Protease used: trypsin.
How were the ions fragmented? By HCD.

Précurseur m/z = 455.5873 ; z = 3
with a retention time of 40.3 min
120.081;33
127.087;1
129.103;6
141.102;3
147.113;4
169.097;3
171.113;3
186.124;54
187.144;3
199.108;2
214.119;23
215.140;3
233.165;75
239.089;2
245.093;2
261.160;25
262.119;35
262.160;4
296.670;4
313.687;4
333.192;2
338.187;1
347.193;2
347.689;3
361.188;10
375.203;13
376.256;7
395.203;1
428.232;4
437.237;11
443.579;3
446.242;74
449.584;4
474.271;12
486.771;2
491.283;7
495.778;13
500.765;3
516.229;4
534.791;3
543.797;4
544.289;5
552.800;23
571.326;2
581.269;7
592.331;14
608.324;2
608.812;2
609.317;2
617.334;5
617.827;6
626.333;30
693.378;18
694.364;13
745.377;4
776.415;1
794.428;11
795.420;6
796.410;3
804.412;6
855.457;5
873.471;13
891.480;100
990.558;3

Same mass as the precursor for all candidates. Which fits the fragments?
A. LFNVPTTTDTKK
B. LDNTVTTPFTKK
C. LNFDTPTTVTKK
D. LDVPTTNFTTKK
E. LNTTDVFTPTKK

The peptide is LFNVPTTTDTKK (A).

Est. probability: 99%
Explained peaks:
147.113  y1
376.256  y3
491.283  y4
592.331  y5
296.670  y5++
693.378  y6
347.193  y6++
794.428  y7
891.480  y8
446.242  y8++
990.558  y9
495.778  y9++
552.800  y10++
626.333  y11++
261.160  b2
375.203  b3
474.271  b4
571.326  b5
129.103  y1-H2O
338.187  y6-H2O++
776.415  y7-H2O
873.471  y8-H2O
437.237  y8-H2O++
486.771  y9-H2O++
543.797  y10-H2O++
544.289  y10-NH3++
617.334  y11-H2O++
233.165  a2
449.584  precursor-H2O+++
171.113  int PT-CO
186.124  int NV-CO
199.108  int PT
214.119  int NV
262.119  int FN
361.188  int FNV
516.229  int PTTTD
120.081  Imm-F